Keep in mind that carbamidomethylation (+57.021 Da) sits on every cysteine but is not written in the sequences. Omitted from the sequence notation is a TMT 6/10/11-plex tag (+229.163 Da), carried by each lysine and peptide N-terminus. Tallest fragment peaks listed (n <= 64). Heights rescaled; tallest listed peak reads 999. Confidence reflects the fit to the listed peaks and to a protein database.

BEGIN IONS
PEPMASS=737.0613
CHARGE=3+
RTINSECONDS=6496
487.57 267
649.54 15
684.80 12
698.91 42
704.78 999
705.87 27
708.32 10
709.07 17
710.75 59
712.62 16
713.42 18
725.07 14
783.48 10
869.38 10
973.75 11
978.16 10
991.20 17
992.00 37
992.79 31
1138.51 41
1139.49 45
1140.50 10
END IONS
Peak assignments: y7 = 1138.51 | b4-H3PO4^2 = 487.57 | parent-H3PO4^3 = 704.78
ID: KRFT[+79.9663]PEEEMFK (90%)
Chemical formula: C89[13C]12H161N19[15N]3O28PS
Mass error: -0.1 ppm
Intensity explained: 76%
Bonds covered: 1 of 10
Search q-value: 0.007
Protein match: Ankyrin-2 (Ank2, Q8C8R3)
Measured neutral mass: 2208.162 Da

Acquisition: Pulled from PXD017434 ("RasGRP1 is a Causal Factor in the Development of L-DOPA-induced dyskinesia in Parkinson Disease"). This sample is of Mus musculus origin. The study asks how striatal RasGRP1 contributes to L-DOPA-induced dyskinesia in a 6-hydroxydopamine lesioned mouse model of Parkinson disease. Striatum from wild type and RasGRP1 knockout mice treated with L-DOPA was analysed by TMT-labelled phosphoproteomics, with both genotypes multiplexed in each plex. Conditions of this sample: material: striatum; treatment: L-DOPA; extract: phosphopeptide enrichment (Fe-NTA). Peptides were generated by digestion with trypsin. Data were collected with CID fragmentation on Orbitrap Fusion. Low-resolution MS/MS; allow 0.5 m/z on fragment masses.